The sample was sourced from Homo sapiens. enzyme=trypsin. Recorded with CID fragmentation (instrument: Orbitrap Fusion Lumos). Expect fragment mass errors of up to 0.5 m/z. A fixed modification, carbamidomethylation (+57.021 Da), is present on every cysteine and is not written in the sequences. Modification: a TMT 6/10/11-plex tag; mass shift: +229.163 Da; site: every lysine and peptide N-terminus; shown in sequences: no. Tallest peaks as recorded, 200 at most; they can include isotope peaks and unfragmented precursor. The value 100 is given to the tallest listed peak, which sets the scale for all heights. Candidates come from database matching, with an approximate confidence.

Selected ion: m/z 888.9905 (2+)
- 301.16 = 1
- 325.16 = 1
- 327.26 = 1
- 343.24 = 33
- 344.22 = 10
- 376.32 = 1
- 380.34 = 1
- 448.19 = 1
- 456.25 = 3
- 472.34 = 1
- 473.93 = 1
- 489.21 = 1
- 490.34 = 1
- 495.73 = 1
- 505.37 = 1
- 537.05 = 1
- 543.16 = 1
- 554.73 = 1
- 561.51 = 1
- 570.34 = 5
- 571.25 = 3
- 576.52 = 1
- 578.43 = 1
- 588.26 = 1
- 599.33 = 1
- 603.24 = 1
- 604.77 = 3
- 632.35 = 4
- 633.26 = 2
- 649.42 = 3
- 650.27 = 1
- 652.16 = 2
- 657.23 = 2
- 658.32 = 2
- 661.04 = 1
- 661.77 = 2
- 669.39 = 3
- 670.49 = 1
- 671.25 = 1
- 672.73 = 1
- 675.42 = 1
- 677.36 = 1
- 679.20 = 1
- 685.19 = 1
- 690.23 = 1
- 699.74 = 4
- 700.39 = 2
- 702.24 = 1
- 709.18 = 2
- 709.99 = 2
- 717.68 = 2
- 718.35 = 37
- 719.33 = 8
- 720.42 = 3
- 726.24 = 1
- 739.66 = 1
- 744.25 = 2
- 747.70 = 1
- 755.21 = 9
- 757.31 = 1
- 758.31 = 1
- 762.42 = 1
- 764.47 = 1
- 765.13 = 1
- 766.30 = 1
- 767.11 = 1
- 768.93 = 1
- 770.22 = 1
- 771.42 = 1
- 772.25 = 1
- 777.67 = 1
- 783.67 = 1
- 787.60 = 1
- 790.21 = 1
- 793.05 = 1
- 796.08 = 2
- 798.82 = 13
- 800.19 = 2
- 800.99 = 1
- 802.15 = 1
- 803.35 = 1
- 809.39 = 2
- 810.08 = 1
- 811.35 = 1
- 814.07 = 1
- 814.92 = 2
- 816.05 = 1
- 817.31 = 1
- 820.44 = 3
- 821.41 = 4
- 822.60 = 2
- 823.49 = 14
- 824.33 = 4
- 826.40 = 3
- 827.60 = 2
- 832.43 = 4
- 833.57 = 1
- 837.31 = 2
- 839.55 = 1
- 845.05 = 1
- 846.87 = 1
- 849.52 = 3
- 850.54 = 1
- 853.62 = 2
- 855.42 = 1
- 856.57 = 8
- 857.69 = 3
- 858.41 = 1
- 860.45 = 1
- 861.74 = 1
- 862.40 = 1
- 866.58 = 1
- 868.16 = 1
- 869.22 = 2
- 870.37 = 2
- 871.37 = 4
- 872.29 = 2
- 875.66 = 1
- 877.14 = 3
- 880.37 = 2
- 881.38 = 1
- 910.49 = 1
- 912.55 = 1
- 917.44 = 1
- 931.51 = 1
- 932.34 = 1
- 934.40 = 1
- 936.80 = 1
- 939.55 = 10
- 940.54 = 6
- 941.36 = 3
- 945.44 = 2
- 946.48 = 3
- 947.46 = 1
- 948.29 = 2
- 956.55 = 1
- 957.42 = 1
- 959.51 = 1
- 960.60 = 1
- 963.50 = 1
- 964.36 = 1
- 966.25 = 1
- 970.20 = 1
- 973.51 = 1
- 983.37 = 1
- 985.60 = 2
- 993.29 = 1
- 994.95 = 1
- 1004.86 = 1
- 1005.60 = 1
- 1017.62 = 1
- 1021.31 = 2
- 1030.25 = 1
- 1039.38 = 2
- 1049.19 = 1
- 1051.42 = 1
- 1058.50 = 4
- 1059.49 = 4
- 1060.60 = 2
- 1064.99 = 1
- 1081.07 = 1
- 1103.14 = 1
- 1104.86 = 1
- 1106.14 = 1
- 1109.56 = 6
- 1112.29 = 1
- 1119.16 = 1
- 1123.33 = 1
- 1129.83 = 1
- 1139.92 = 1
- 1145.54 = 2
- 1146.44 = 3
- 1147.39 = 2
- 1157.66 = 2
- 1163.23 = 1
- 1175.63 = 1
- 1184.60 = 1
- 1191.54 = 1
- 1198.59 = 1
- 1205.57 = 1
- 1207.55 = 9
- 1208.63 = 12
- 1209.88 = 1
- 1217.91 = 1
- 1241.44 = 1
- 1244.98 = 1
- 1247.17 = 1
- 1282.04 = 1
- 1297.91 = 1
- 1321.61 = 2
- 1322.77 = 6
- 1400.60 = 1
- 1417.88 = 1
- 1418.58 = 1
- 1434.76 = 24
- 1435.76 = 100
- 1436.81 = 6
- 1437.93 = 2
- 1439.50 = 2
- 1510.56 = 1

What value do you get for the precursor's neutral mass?
The calculation (m/z − 1.00728) × 2 returns 1775.966 Da.

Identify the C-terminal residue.
That is asparagine (N).

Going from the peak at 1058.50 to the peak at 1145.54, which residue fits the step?
That is a gap of 87.04, so it matches serine (S) (residue mass 87.03).

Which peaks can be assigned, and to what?
mz,ion
343.24,y3
456.25,y4
570.34,y5
571.25,y5 iso1
632.35,b4
633.26,b4 iso1
669.39,y6
670.49,y6 iso1
832.43,y7
833.57,y7 iso1
1058.50,y9
1145.54,y10
1207.55,b9
1434.76,b11

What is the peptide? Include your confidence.
  AFLASPEYVNLPIN: high, 99%

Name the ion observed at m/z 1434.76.
The m/z 1434.76 peak is b11, meaning the first 11 residues (AFLASPEYVNL), charge 1+.

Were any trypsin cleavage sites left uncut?
No.

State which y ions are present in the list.
y3, y4, y5, y6, y7, y9 and y10.

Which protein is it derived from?
Glutathione S-transferase P (GSTP1, P09211), residues 192 to 205.